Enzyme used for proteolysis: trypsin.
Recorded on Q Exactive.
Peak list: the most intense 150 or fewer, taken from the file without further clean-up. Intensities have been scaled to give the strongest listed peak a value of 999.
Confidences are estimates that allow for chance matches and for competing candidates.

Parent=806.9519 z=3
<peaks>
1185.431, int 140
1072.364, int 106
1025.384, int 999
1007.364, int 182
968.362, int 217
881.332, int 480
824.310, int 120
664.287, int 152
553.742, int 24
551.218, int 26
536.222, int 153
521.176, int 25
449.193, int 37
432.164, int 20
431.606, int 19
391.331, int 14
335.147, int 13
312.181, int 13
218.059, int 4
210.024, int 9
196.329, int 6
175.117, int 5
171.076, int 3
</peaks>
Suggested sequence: FGWC(+57.02)GTSC(+57.02)DYC(+57.02)GSGC(+57.02)QSNC(+57.02)R, probability 99%
Mods: carbamidomethylation on C4, carbamidomethylation on C8, carbamidomethylation on C11, carbamidomethylation on C15 and carbamidomethylation on C19 | Molecular formula: C94H135N31O35S5 | Calculated monoisotopic mass: 2417.8340 Da | Precursor mass error: -0.1 ppm | Precursor neutral mass: 2417.834 Da
Interpreted peaks: 175.12 y1, 335.15 y2, 449.19 y3, 536.22 y4, 664.29 y5, 824.31 y6, 881.33 y7, 968.36 y8, 1025.38 y9, 1185.43 y10, 432.16 y3-NH3, 1007.36 y9-H2O, 218.06 int C(+57.02)G